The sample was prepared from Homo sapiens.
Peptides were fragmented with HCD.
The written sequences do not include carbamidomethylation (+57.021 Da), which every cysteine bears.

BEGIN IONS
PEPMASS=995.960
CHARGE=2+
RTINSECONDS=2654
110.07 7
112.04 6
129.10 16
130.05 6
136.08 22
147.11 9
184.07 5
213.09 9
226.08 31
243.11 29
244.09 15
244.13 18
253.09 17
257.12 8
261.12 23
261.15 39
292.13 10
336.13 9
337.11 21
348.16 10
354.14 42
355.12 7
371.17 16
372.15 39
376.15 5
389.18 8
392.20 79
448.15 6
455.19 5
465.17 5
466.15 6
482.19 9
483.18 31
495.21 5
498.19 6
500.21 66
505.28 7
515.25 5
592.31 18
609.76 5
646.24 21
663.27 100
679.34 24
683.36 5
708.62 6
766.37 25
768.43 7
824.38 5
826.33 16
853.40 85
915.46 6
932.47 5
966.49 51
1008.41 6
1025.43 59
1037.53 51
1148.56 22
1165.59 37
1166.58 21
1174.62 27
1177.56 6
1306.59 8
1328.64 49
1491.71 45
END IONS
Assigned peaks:
b5	663.27
y8	853.40
y3	392.20
b4	500.21
b8	1025.43
y10	1037.53
y9	966.49
y12	1328.64
y13	1491.71
b3-H2O	354.14
y2	261.15
b3	372.15
y11	1165.59
b4-NH3	483.18
b2-H2O	226.08
internal NQ	243.11
y7	766.37
y6	679.34
imm Y	136.08
y11-NH3	1148.56
b5-NH3	646.24
y2-NH3	244.13
y5	592.31
y1-H2O	129.10
b6	826.33
internal NQQ	371.17
b2	244.09
internal QY	292.13
b4-H2O	482.19
y1	147.11
internal QQ	257.12
y4	505.28
b3-NH3	355.12
b1	130.05
b8-NH3	1008.41
internal QYY	455.19
Candidate: (+42.01)-SNQQYYQALSSSSIMNK, confident, 99%
Modified residues: acetylation on the N-terminus; Matched intensity: 81%; Bond coverage: 16 of 16; From protein: Tropomodulin-1 (TMOD1, P28289); Organism: Homo sapiens